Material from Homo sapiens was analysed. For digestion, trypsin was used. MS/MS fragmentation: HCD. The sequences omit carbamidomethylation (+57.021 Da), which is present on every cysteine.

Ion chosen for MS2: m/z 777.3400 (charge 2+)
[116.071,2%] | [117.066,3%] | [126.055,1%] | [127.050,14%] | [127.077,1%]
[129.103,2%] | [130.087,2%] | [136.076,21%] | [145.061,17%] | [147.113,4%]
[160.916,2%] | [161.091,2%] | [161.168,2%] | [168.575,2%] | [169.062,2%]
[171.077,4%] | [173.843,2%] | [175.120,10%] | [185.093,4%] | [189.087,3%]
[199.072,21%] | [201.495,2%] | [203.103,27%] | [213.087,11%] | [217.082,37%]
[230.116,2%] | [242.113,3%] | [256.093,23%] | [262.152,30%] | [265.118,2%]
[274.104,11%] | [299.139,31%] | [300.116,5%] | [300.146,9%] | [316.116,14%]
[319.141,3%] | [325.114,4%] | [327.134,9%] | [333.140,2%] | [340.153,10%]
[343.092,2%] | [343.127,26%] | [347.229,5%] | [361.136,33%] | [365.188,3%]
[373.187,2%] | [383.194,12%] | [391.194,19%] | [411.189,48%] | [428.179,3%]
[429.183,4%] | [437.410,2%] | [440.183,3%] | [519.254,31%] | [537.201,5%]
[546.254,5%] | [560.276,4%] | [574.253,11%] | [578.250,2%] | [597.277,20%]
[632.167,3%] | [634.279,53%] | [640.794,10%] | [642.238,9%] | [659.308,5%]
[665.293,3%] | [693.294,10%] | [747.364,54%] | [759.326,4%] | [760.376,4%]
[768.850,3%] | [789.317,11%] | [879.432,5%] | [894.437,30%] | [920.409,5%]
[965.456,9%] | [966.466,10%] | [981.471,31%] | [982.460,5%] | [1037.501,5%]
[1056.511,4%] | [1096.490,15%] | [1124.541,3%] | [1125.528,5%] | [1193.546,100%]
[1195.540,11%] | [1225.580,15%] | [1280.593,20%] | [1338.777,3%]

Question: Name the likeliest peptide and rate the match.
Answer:
#1 GSESPN[Deamidated]SFLDQESR	secure

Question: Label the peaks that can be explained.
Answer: 117.07 -> a2 | 127.05 -> b2-H2O | 145.06 -> b2 | 175.12 -> y1 | 185.09 -> int SP | 189.09 -> int SE-CO | 199.07 -> int SE-H2O | 213.09 -> int PN[Deamidated] | 217.08 -> int SE | 256.09 -> b3-H2O | 262.15 -> y2 | 274.10 -> b3 | 333.14 -> a4 | 343.13 -> b4-H2O | 361.14 -> b4 | 373.19 -> y3-H2O | 391.19 -> y3 | 440.18 -> b5-H2O | 519.25 -> y4 | 560.28 -> int PN[Deamidated]SFL | 597.28 -> y10²⁺ | 634.28 -> y5 | 640.79 -> y11²⁺ | 642.24 -> b7-H2O | 747.36 -> y6 | 789.32 -> b8-H2O | 894.44 -> y7 | 920.41 -> b9 | 981.47 -> y8 | 1096.49 -> y9 | 1193.55 -> y10 | 1280.59 -> y11

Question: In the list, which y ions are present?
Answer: y1, y2, y3, y4, y5, y6, y7, y8, y9, y10 and y11.

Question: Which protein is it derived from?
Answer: CNK3/IPCEF1 fusion protein (CNK3/IPCEF1, G9CGD6), residues 380 to 393; number of other genes with the same peptide: 1.